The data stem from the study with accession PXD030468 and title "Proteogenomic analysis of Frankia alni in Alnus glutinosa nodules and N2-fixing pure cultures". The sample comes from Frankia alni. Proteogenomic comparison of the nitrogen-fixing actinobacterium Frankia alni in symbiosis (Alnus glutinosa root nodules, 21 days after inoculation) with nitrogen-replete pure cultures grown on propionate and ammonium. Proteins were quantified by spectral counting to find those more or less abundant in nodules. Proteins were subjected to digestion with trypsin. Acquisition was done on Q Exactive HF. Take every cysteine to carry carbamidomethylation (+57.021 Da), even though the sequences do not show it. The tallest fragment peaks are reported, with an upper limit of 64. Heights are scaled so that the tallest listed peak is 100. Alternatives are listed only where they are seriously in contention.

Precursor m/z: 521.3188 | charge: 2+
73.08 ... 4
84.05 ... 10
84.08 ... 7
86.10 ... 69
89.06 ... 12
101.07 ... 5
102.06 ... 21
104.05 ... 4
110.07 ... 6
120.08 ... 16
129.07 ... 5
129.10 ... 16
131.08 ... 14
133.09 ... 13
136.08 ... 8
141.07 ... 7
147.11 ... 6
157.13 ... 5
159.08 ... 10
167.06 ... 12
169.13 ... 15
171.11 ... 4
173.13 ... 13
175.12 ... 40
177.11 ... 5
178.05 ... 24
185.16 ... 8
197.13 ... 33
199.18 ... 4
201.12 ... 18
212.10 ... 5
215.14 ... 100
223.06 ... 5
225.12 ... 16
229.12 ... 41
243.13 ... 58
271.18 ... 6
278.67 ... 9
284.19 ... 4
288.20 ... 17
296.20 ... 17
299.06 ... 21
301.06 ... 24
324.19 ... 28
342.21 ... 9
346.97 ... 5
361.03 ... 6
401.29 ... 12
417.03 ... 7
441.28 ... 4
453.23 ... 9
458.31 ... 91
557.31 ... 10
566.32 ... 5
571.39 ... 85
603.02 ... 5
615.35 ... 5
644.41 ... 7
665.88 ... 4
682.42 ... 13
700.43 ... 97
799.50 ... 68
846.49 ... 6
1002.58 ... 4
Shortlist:
- ELVELGLIR (99%)
PTMs: none
Monoisotopic mass: 1040.6230 Da
Mass error: +0.0 ppm
Share of listed intensity explained: 68%
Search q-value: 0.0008
Precursor neutral mass: 1040.623 Da
Stretches of unproven order: E1-L2
Interpreted peaks: y1 (175.12), y2 (288.20), y3 (401.29), y4 (458.31), y5 (571.39), y6 (700.43), y7 (799.50), b2 (243.13), b3 (342.21), y2-NH3 (271.18), y4-NH3 (441.28), y6-H2O (682.42), b2-H2O (225.12), b3-H2O (324.19), b4-H2O (453.23), b5-H2O (566.32), a1 (102.06), a2 (215.14), internal LG (171.11), internal VE-CO (201.12), internal VE (229.12), internal LGL (284.19), immonium E-H2O (84.05), immonium L/I (86.10)